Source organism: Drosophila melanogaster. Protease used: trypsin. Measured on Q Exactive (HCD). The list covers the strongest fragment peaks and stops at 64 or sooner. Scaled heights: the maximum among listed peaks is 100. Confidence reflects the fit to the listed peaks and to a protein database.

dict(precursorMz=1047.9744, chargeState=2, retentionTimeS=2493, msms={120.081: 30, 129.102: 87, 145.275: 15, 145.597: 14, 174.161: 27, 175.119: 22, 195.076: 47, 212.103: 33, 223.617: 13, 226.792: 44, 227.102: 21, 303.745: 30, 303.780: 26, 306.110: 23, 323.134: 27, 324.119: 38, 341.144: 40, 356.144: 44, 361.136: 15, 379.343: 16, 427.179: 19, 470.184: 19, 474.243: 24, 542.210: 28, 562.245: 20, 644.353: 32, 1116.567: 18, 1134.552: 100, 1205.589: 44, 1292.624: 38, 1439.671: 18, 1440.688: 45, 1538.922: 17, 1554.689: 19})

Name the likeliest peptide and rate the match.
1. NPEEADFSAPTYEAVGQNR - 0.99

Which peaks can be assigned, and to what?
175.119 y(1); 474.243 y(4); 644.353 y(6); 1134.552 y(10); 1205.589 y(11); 1292.624 y(12); 1439.671 y(13); 1554.689 y(14); 212.103 b(2); 341.144 b(3); 470.184 b(4); 195.076 b(2)-NH3; 323.134 b(3)-H2O; 324.119 b(3)-NH3; 227.102 internal PE; 356.144 internal PEE; 427.179 internal PEEA; 542.210 internal PEEAD; 120.081 immonium F

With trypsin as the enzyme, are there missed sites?
Zero missed sites.

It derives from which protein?
Chitinase-like protein Idgf3 (Idgf3, Q8MLZ7), residues 251 to 269.